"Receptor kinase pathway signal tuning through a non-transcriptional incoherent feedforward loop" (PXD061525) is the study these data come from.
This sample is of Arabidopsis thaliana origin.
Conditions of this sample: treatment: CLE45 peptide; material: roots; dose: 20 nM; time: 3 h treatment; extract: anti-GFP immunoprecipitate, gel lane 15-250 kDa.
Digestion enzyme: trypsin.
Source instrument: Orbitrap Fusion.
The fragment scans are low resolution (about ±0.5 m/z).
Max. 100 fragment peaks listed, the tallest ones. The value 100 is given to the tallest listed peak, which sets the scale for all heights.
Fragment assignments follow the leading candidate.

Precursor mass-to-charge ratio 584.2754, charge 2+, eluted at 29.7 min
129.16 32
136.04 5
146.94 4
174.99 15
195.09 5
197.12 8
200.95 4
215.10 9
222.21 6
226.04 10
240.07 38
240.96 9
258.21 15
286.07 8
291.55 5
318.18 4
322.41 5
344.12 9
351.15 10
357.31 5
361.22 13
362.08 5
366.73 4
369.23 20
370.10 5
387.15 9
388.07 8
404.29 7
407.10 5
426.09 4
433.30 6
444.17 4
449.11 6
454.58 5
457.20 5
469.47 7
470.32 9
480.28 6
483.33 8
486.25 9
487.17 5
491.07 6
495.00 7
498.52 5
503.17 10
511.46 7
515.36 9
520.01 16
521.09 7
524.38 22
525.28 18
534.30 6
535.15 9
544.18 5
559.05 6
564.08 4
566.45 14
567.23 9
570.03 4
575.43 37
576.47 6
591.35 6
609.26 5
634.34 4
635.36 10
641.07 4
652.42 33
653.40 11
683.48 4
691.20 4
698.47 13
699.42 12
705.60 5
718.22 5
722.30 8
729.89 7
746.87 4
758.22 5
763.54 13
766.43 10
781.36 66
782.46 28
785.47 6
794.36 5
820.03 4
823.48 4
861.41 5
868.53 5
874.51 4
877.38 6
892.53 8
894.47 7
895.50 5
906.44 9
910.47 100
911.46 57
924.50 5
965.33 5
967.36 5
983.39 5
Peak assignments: y2 +WR = 361.22 | y3 +Y = 524.38 | y4 +Q = 652.42 | y5 +E = 781.36 | y6 +E = 910.47 | y7(2+) +K = 520.01 | b2 +EK = 258.21 | b3 +E = 387.15 | y4-NH3 = 635.36 | y6-H2O = 892.53 | b2-H2O = 240.07 | b3-H2O = 369.23 | precursor-H2O(2+) = 575.43 | imm(Y) = 136.04 | y2 isotope = 362.08 | b3-H2O isotope = 370.10 | y4 isotope = 653.40 | y5 isotope = 782.46 | y6 isotope = 911.46
ID: EKEEQYWR
How sure: 99%
Next best: nothing close
Formula: C52H74N14O17; Calculated monoisotopic mass: 1166.5356 Da; Cleavages seen: 6 of 7; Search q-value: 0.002; Neutral mass: 1166.536 Da